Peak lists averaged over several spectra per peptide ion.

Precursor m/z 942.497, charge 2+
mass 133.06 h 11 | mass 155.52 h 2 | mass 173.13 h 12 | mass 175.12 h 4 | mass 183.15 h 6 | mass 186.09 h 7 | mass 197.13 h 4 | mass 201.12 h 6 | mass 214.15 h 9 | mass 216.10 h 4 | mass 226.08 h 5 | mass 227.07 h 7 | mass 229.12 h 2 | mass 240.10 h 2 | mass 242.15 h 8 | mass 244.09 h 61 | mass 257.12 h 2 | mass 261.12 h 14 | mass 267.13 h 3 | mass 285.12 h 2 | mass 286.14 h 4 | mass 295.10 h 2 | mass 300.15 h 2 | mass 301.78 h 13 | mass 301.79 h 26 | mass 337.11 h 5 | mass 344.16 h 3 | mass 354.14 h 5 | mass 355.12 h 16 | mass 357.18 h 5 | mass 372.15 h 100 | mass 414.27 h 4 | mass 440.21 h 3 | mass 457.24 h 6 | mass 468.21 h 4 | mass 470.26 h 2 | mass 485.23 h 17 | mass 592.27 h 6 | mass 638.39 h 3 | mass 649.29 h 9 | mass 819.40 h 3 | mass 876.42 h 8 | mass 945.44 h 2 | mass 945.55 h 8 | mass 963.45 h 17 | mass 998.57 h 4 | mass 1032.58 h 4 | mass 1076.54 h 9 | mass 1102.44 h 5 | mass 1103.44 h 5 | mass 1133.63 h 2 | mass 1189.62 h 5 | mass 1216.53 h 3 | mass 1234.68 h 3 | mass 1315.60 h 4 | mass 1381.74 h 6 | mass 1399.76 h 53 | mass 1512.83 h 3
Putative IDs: {"DQQIPLLISGGIGHSTTF": "99%"}
Modifications: none
Calculated mass: 1882.9789 Da
Protein: Protein YdcF (ydcF, P34209)
Position in protein: 60-77
Species: Escherichia coli
Residues whose order the peaks leave open: D1-Q2, P5-L6, G11-I12, H14-T16, T17-F18
Matched peaks: internal-IS-CO 173.13 | internal-IS 201.12 | internal-QI-CO 214.15 | a(2) 216.10 | b(2)-H2O 226.08 | b(2)-NH3 227.07 | internal-QI 242.15 | b(2) 244.09 | internal-QQ 257.12 | y(2) 267.13 | a(3) 344.16 | b(3)-H2O 354.14 | b(3)-NH3 355.12 | b(3) 372.15 | a(4) 457.24 | b(4)-NH3 468.21 | b(4) 485.23 | y(5) 592.27 | y(6) 649.29 | y(8) 819.40 | y(9) 876.42 | y(10)-H2O 945.44 | y(10) 963.45 | y(11) 1076.54 | y(12) 1189.62 | y(14)-H2O 1381.74 | y(14) 1399.76 | y(15) 1512.83

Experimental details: Species of origin: Escherichia coli. Note that fragmentation was by HCD.